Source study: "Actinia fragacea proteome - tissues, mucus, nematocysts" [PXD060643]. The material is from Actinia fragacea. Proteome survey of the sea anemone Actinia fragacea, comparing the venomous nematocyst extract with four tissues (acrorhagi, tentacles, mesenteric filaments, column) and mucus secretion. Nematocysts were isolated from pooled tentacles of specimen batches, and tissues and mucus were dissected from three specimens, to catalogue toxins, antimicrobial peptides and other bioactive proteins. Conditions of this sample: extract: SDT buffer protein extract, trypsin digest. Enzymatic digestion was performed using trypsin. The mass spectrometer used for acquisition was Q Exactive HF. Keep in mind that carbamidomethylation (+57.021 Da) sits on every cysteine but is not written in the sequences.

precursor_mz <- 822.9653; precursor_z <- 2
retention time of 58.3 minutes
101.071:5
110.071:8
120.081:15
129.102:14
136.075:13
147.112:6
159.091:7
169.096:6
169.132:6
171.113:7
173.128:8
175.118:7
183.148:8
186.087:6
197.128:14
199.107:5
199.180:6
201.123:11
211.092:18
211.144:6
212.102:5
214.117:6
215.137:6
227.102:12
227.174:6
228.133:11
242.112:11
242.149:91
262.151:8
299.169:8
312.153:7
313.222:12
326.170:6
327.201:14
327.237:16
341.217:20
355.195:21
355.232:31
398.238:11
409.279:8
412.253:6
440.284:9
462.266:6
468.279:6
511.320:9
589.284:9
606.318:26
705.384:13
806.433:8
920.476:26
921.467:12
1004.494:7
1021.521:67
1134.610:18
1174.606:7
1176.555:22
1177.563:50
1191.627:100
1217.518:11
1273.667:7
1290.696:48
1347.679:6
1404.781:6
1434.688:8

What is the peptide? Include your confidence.
GALIVGITNTVGSSISR [very strong, 99%]

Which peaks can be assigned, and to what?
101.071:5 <a2>
110.071:8 <unassigned>
120.081:15 <unassigned>
129.102:14 <unassigned>
136.075:13 <unassigned>
147.112:6 <unassigned>
159.091:7 <unassigned>
169.096:6 <unassigned>
169.132:6 <unassigned>
171.113:7 <internal-GI>
173.128:8 <internal-TV-CO>
175.118:7 <y1>
183.148:8 <unassigned>
186.087:6 <unassigned>
197.128:14 <internal-IT-H2O>
199.107:5 <unassigned>
199.180:6 <internal-LI-CO>
201.123:11 <internal-TV>
211.092:18 <unassigned>
211.144:6 <unassigned>
212.102:5 <unassigned>
214.117:6 <unassigned>
215.137:6 <internal-IT>
227.102:12 <unassigned>
227.174:6 <internal-LI>
228.133:11 <unassigned>
242.112:11 <unassigned>
242.149:91 <b3>
262.151:8 <y2>
299.169:8 <unassigned>
312.153:7 <unassigned>
313.222:12 <unassigned>
326.170:6 <unassigned>
327.201:14 <unassigned>
327.237:16 <a4>
341.217:20 <unassigned>
355.195:21 <unassigned>
355.232:31 <b4>
398.238:11 <unassigned>
409.279:8 <unassigned>
412.253:6 <unassigned>
440.284:9 <unassigned>
462.266:6 <y4>
468.279:6 <unassigned>
511.320:9 <b6>
589.284:9 <unassigned>
606.318:26 <y6>
705.384:13 <y7>
806.433:8 <y8>
920.476:26 <y9>
921.467:12 <unassigned>
1004.494:7 <y10-NH3>
1021.521:67 <y10>
1134.610:18 <y11>
1174.606:7 <y12-NH3>
1176.555:22 <unassigned>
1177.563:50 <unassigned>
1191.627:100 <y12>
1217.518:11 <unassigned>
1273.667:7 <y13-NH3>
1290.696:48 <y13>
1347.679:6 <unassigned>
1404.781:6 <unassigned>
1434.688:8 <unassigned>